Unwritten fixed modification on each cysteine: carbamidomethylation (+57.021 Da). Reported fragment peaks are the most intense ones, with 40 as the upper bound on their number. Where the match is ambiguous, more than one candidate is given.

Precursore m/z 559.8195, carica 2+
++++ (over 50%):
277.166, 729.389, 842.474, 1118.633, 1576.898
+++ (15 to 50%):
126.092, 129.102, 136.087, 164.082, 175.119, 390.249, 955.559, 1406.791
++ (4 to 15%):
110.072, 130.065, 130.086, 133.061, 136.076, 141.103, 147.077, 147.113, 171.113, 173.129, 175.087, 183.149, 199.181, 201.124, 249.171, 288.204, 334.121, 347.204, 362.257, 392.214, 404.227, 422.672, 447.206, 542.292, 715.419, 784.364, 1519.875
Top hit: [Delta:H(2)C(2)]-HLLPVETQR (fair, 80%) / something else (speculative, 20%)
Measured neutral mass: 1117.624 Da
Matched peaks: {"imm H": 110.07, "a1": 136.09, "b1": 164.08, "y1": 175.12, "a2": 249.17, "b2": 277.17, "a3": 362.26, "b3": 390.25, "y3": 404.23, "b6": 715.42, "y6": 729.39, "y7": 842.47, "y8": 955.56, "prec": 1118.63}

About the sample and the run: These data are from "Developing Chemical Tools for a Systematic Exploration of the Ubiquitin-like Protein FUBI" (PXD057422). Organism: Homo sapiens. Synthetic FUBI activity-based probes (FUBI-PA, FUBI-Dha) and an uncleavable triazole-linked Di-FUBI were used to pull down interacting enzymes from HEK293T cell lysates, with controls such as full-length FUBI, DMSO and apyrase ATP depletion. Conditions of this sample: strain: HEK293T; material: cell lysate pulldown; extract: neutravidin affinity pulldown. The peptides come from proteins digested with trypsin. The instrument in this experiment was Orbitrap Exploris 480. Note that fragments of known charge are reported as if singly charged.